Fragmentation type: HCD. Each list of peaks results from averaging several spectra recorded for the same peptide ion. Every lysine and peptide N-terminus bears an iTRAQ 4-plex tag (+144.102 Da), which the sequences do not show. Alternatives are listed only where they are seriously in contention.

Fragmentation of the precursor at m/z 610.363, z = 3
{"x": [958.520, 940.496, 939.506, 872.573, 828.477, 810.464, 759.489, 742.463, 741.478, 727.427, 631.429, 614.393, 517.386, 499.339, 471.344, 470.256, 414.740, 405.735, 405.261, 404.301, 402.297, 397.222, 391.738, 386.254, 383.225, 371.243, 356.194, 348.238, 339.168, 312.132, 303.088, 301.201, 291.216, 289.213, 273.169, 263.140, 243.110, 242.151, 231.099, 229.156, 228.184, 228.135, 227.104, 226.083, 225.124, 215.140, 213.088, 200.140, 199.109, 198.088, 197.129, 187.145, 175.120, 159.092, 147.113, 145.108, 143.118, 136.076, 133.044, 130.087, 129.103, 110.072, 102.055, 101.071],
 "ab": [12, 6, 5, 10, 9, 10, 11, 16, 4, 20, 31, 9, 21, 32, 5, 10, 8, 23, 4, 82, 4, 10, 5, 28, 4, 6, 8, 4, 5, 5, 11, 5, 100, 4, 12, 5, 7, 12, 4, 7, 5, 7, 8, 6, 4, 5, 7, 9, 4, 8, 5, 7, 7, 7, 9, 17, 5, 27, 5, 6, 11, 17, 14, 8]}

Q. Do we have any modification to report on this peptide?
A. No reportable modification.

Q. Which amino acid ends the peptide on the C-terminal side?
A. It is lysine (K).

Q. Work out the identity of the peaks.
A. 291.22 (y1), 404.30 (y2), 499.34 (b3), 631.43 (y4), 386.25 (b2), 517.39 (y3), 727.43 (b5), 145.11 (whole tag), 742.46 (y5-NH3), 102.06 (immonium E), 273.17 (b1), 242.15 (LQ internal), 759.49 (y5), 810.46 (b6-H2O), 872.57 (y6), 828.48 (b6), 200.14 (IN-CO internal), 101.07 (immonium Q), 356.19 (LQN internal), 228.14 (IN internal), 213.09 (TE-H2O internal), 243.11 (QN internal), 940.50 (b7-NH3), 471.34 (a3), 939.51 (b7-H2O), 231.10 (TE internal)

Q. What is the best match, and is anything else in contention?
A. QLINNTELQNLLK [high]

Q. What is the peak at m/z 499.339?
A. The identity of the m/z 499.339 peak is b3: the first 3 residues (QLI), charge 1+.

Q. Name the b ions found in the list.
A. b1, b2, b3, b5 and b6.

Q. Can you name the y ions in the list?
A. y1, y2, y3, y4, y5 and y6.